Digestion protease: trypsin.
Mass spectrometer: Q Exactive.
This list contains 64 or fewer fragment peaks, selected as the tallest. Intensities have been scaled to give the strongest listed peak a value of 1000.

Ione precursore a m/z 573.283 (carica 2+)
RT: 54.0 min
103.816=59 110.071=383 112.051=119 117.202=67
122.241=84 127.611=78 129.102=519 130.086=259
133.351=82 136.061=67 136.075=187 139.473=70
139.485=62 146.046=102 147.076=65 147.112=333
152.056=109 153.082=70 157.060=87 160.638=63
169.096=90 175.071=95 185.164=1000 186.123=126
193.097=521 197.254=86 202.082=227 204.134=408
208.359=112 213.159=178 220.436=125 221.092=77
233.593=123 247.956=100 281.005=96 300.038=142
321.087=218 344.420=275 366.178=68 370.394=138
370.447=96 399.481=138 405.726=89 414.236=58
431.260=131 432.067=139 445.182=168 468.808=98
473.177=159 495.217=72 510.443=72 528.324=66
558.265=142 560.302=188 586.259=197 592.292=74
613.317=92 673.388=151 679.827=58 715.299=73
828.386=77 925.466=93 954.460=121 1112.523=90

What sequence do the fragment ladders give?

The precursor, m/z 573.283 with charge state 2+, has neutral mass 1144.551 Da.

Take water plus a proton (19.018) as the start and read the y series from the C-terminus:
y1 147.112: +128.094 = K
y2 204.134: +57.022 = G
y4 431.260: +227.126 = a mass that would fit A + R, or L/I + N, or Q + V
y5 560.302: +129.042 = E
y6 673.388: +113.086 = L/I
y8 925.466: +252.078 = a mass that would fit D + H
Intact peptide (MH+) less the final y ion: 220.09 = a mass that would fit G + Y

b series | from N-terminus | start H+ (1.007):
b2 221.092: +220.085 = a mass that would fit G + Y
b4 473.177: +252.085 = a mass that would fit D + H
b5 586.259: +113.082 = L/I
b6 715.299: +129.040 = E
b7 828.386: +113.087 = L/I
Spacing between the final b ion and MH+ minus water: 299.16 = a mass that would fit L/I + W

The complement of y 204.134 lies 114.05 from b 828.386: N

Reading, N- to C-terminus: <gap 220.085><gap 252.085>LELNGK (unresolved stretches are given as masses). Read L as L or I.

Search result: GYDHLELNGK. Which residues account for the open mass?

220.085: GY, 220.085 by calculation
252.085: DH, 252.086 by calculation
The whole peptide comes to 1144.551 Da, against 1144.551 measured.

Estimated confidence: high, 99%
Matched peaks: 110.071 (Imm-H), 129.102 (y1-H2O), 130.086 (y1-NH3), 136.075 (Imm-Y), 147.112 (y1), 186.123 (y2-H2O), 193.097 (a2), 204.134 (y2), 221.092 (b2), 366.178 (int DHL), 405.726 (y7++), 414.236 (y4-NH3), 431.260 (y4), 445.182 (a4), 473.177 (b4), 495.217 (int DHLE), 558.265 (a5), 560.302 (y5), 586.259 (b5), 673.388 (y6), 715.299 (b6), 828.386 (b7), 925.466 (y8)